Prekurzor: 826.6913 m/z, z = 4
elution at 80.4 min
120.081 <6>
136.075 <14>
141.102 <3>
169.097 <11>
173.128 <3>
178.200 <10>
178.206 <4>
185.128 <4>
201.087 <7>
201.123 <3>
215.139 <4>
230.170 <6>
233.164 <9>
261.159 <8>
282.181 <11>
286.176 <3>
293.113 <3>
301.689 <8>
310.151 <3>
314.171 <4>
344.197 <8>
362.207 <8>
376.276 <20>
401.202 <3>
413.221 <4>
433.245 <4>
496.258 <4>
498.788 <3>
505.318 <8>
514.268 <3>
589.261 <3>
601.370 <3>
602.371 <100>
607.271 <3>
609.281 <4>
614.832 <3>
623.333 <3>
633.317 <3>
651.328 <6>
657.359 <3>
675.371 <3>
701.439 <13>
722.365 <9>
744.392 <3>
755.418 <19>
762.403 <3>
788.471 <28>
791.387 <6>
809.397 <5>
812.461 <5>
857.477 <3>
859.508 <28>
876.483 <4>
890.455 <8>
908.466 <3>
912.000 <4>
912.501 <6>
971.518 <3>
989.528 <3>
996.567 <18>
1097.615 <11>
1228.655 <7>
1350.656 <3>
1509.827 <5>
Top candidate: LFTLAESLGGYESLAELPAIMTHASVPEK[TMT6plex]
ID confidence: 99%
Mods: a TMT 6/10/11-plex tag on K29; Formula: C147[13C]4H240N33[15N]O46S; Precursor mass error: +1.5 ppm; Matched intensity: 86%; Bond coverage: 17 of 28; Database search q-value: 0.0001; Protein's organism: Mus musculus
Assignments: 120.081 (imm F), 136.075 (imm Y), 141.102 (PA-CO internal), 169.097 (PA internal), 173.128 (SL-CO internal), 185.128 (LA internal), 201.087 (AE internal), 201.123 (SL internal), 215.139 (TL internal), 230.170 (intact tag), 233.164 (a2), 261.159 (b2), 282.181 (LPA internal), 286.176 (TLA internal), 293.113 (YE internal), 301.689 (y3++), 310.151 (THA internal), 314.171 (LAE internal), 344.197 (b3-H2O), 362.207 (b3), 376.276 (y1), 401.202 (LAES internal), 413.221 (PAIM internal), 433.245 (FTLA internal), 498.788 (y7++), 505.318 (y2), 514.268 (PAIMT internal), 602.371 (y3), 614.832 (y9++), 651.328 (PAIMTH internal), 657.359 (b6-H2O), 675.371 (b6), 701.439 (y4), 744.392 (b7-H2O), 755.418 (y12++), 762.403 (b7), 788.471 (y5), 857.477 (b8-H2O), 859.508 (y6), 876.483 (y14++), 912.000 (y15++), 912.501 (y15++ isotope), 971.518 (b10-H2O), 989.528 (b10), 996.567 (y7), 1097.615 (y8), 1228.655 (y9), 1350.656 (b13-H2O), 1509.827 (y12)

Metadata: The sample comes from Mus musculus. The peptides result from digestion with trypsin. Setup: Orbitrap Fusion Lumos, HCD.